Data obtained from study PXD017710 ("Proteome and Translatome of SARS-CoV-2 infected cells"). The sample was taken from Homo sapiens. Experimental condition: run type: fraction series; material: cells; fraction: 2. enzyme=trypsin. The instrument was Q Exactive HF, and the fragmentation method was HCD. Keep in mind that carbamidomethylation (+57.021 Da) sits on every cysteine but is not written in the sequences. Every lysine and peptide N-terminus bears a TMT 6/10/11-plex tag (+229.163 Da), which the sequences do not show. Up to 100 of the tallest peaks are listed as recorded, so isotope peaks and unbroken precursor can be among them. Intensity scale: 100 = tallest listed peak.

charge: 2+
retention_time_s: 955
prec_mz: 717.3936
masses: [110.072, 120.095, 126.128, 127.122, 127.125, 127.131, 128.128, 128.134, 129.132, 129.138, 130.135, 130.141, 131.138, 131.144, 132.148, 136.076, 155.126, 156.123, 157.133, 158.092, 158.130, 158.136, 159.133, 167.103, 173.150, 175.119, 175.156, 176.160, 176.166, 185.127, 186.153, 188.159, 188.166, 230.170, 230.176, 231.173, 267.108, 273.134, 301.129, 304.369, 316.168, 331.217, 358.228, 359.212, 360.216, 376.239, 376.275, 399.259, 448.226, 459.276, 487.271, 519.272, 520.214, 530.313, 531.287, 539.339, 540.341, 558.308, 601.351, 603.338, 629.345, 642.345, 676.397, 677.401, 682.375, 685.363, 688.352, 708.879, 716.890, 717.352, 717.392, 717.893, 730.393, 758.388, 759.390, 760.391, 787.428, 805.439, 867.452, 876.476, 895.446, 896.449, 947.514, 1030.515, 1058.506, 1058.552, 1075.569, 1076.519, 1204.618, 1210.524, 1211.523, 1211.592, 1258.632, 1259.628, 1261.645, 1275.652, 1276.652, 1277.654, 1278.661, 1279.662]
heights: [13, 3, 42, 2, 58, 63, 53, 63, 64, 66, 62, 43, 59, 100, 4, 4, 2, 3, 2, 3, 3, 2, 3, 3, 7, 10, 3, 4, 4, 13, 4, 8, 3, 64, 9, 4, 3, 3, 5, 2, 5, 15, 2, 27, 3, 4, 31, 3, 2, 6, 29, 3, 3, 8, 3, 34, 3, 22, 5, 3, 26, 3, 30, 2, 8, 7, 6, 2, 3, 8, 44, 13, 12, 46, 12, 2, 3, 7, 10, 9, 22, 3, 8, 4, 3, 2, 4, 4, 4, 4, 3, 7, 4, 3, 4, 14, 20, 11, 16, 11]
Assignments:
y1	376.275
y2	539.339
y3	676.397
y4	805.439
y5	876.476
y6	947.514
y7	1075.569
b1	359.212
b2	487.271
b3	558.308
b4	629.345
b5	758.388
b6	895.446
b6(2+)	448.226
b7	1058.506
y4-18	787.428
y7-17	1058.552
a1	331.217
a2	459.276
a3	530.313
a4	601.351
a5	730.393
a6	867.452
a7	1030.515
precursor-17(2+)	708.879
precursor(2+)	717.392
EH internal	267.108
HY-28 internal	273.134
HY internal	301.129
immonium H	110.072
immonium Y	136.076
intact tag	230.170
reporter	126.128
reporter	127.122
reporter	127.125
reporter	127.131
reporter	128.128
reporter	128.134
reporter	129.132
reporter	129.138
reporter	130.135
reporter	130.141
reporter	131.138
reporter	131.144
reporter 13C	132.148
intact tag 13C	231.173
b1 13C	360.216
y2 13C	540.341
y3 13C	677.401
precursor(2+) 13C	717.893
b5 13C	759.390
b5 13C2	760.391
b6 13C	896.449
Sequence: EQAAEHYK 99%
Formula: C58[13C]8H102N14[15N]2O19 | Theoretical neutral mass: 1432.7716 Da | Error: +0.7 ppm | Explained intensity: 83% | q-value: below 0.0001 | Residues the ladder does not order: none